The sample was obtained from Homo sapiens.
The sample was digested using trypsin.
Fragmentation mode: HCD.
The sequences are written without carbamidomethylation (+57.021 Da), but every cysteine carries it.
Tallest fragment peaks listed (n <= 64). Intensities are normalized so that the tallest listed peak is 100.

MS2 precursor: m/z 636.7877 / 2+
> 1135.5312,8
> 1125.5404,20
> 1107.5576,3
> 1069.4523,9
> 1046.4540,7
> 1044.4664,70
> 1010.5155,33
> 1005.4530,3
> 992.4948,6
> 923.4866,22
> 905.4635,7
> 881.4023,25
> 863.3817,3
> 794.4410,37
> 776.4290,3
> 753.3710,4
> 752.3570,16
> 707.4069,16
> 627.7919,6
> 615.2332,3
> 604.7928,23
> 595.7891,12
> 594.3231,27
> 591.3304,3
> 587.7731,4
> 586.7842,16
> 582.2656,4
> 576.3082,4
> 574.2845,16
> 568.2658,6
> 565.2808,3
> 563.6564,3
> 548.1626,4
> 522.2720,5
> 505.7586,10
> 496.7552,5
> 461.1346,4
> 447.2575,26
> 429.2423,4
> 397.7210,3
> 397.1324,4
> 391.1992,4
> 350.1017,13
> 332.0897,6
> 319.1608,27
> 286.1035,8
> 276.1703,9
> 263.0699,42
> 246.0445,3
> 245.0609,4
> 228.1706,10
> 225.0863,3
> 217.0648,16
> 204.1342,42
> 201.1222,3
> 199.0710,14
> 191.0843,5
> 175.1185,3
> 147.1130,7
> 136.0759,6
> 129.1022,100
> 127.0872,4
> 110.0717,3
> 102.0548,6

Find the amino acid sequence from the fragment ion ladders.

Neutral mass 1271.561 Da (precursor m/z 636.7877, 2+).

y series (read from the C-terminus; start 19.018, water plus a proton):
y1 147.1130: +128.0952 = K
y2 204.1342: +57.0212 = G
y3 319.1608: +115.0266 = D
y4 447.2575: +128.0967 = K
y5 594.3231: +147.0656 = F
y6 707.4069: +113.0838 = L/I
y7 794.4410: +87.0341 = S
y8 923.4866: +129.0456 = E
y9 1010.5155: +87.0289 = S
y10 1125.5404: +115.0249 = D
MH+ - last y ion: 147.03 = M(+15.99)

Stepping through the b ions from the N-terminus, beginning from a proton (1.007):
b2 263.0699: +262.0626 = a gap that could be D + M(+15.99), or M + M
b3 350.1017: +87.0318 = S
b 1069.4523: +719.3506 = a stretch that the mass alone does not identify
Subtract the last b ion from the whole peptide (MH+, less water): 185.11 = a gap that could be G + K

The match is the peptide M(ox)DSESLFKDGK. Its calculated mass is 1271.570 Da. The ladders do not distinguish L from I.

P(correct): 90%
Interpreted peaks: 102.0548 is immonium E, 129.1022 is y1-H2O+, 147.1130 is y1+, 199.0710 is b2-CH4SO+, 201.1222 is internal-SL, 204.1342 is y2+, 245.0609 is b2-H2O+, 263.0699 is b2+, 276.1703 is internal-FK, 286.1035 is b3-CH4SO+, 319.1608 is y3+, 332.0897 is b3-H2O+, 350.1017 is b3+, 391.1992 is internal-FKD, 397.7210 is y7++, 429.2423 is y4-H2O+, 447.2575 is y4+, 461.1346 is b4-H2O+, 496.7552 is y9-H2O++, 505.7586 is y9++, 548.1626 is b5-H2O+, 576.3082 is y5-H2O+, 594.3231 is y5+, 604.7928 is p-CH4SO++, 627.7919 is p-H2O++, 707.4069 is y6+, 776.4290 is y7-H2O+, 794.4410 is y7+, 905.4635 is y8-H2O+, 923.4866 is y8+, 992.4948 is y9-H2O+, 1005.4530 is b9-CH4SO+, 1010.5155 is y9+, 1069.4523 is b9+, 1125.5404 is y10+